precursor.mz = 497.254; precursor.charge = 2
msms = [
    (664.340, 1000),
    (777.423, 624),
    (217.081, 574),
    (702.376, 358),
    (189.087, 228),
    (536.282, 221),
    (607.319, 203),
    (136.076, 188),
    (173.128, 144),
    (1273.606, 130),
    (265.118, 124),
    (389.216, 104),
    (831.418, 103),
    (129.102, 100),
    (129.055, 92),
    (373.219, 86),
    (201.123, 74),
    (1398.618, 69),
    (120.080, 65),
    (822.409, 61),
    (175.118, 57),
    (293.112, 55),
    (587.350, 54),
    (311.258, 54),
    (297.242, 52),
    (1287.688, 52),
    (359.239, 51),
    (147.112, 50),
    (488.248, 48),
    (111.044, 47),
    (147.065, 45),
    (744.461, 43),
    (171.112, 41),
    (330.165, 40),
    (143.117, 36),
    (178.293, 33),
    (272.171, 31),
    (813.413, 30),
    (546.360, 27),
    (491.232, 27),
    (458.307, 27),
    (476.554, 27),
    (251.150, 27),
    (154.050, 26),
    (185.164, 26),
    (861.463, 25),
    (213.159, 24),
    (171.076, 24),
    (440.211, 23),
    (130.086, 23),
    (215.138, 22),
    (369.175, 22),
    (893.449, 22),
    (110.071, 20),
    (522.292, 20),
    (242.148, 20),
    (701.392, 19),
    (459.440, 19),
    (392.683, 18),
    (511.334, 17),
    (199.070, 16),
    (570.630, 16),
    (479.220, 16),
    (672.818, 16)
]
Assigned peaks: y6+ (664.340) | y7+ (777.423) | b2+ (217.081) | a2+ (189.087) | y4+ (536.282) | y5+ (607.319) | Y immonium (136.076) | internal-YT (265.118) | y7++ (389.216) | y3+ (373.219) | y1+ (175.118) | p-H2O++ (488.248) | internal-LG (171.112) | b3+ (330.165) | internal-LG-CO (143.117) | y2+ (272.171) | b5-H2O+ (440.211) | b4-H2O+ (369.175) | internal-LGA (242.148) | b2-H2O+ (199.070)
Likeliest peptide: SELGAYTPR
Est. probability: 99%

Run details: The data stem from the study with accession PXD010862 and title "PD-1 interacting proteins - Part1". Biological source: Mus musculus. Experimental condition: material: CD4+ effector T cells; extract: Strep-Tactin affinity purification of PD-1 complexes. The enzyme used for digestion was trypsin. Measured on Orbitrap Fusion Lumos. Peaks come from MaxQuant's processed lists, in which most multiply charged fragments are given as 1+.